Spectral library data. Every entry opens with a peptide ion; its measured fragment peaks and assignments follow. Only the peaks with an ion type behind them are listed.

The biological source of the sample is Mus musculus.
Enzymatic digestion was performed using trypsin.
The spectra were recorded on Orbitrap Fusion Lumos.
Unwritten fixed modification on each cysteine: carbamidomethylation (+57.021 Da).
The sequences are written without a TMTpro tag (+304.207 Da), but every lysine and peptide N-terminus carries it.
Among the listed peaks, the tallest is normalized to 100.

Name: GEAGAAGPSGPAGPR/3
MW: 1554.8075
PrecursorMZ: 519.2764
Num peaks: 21
155.081 8 int(GP)
157.097 7 int(PS-28)
175.118 23 y1
185.092 10 int(PS)
305.214 12 intact tag
312.166 11 y3-17
329.193 7 y3
362.235 7 b1
491.278 61 b2
497.282 25 y5
554.303 42 y6
562.313 16 b3
619.336 100 b4
641.335 58 y7
662.378 21 a5
690.373 62 b5
738.388 64 y8
761.409 14 b6
795.409 43 y9
818.431 9 b7
866.445 14 y10
Confidence: very high, 99%

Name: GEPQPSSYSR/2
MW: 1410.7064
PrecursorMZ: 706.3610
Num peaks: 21
136.075 7 imm. Y
158.092 8 y1-17
175.118 22 y1
245.124 7 y2-17
254.113 9 int(PSS-18)
262.150 5 y2
272.123 6 int(PSS)
305.214 5 intact tag
362.235 10 b1
410.202 4 int(PQPS)
435.186 6 int(PSSY)
463.283 12 a2
491.277 39 b2
512.246 6 y4
679.304 21 y6-17
688.393 7 a4
696.330 21 y6
716.389 27 b4
903.430 9 y8-18
904.413 8 y8-17
921.441 100 y8
Confidence: very high, 99%